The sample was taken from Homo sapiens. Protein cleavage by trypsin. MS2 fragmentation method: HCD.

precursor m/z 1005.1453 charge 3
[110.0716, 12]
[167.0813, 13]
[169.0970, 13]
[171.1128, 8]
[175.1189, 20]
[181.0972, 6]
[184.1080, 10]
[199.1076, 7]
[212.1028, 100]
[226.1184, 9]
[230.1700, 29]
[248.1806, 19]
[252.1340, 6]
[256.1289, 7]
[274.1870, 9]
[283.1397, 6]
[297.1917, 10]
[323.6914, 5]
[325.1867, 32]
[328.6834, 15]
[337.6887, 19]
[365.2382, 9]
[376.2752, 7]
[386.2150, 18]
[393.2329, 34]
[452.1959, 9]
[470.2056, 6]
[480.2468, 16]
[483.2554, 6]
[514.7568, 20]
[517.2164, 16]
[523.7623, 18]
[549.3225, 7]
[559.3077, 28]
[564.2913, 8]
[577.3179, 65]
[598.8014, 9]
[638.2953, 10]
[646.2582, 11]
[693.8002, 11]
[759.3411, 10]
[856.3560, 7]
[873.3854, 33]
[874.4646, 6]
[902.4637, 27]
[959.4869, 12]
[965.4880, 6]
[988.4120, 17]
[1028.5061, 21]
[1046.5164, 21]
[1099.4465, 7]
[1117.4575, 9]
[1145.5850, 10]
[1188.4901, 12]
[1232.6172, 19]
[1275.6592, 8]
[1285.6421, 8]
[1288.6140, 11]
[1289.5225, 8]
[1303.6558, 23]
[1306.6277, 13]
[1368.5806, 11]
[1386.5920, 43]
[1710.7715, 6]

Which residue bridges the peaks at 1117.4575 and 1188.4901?
The gap comes to 71.0326. The residue that fits is alanine (A), residue mass 71.0371.

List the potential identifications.
(+229.16)-YPSPPMGSVSAPNLPTAEDNLEY(+79.97)VR
Certainty: 0.99

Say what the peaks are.
169.0970 internal AP, 171.1128 internal PT-CO, 175.1189 y1+, 181.0972 internal PT-H2O, 184.1080 internal PN-CO, 199.1076 internal PT, 212.1028 internal PN, 230.1700 whole tag, 256.1289 internal SAP, 274.1870 y2+, 283.1397 internal APN, 325.1867 internal PNL, 365.2382 a1+, 393.2329 b1+, 470.2056 internal PPMGS, 517.2164 y3+, 549.3225 a3+, 559.3077 b3-H2O+, 577.3179 b3+, 646.2582 y4+, 693.8002 y11++, 759.3411 y5+, 856.3560 y6-NH3+, 873.3854 y6+, 874.4646 a6+, 902.4637 b6+, 959.4869 b7+, 988.4120 y7+, 1028.5061 b8-H2O+, 1046.5164 b8+, 1099.4465 y8-H2O+, 1117.4575 y8+, 1145.5850 b9+, 1188.4901 y9+, 1232.6172 b10+, 1275.6592 a11+, 1285.6421 b11-H2O+, 1303.6558 b11+, 1368.5806 y11-H2O+, 1386.5920 y11+, 1710.7715 y14+

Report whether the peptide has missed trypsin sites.
Missed sites: 0.

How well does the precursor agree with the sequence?
The error is -0.1 ppm, given a calculated m/z of 1005.1454.

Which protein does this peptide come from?
Crk-like protein (CRKL, P46109), residues 105 to 129.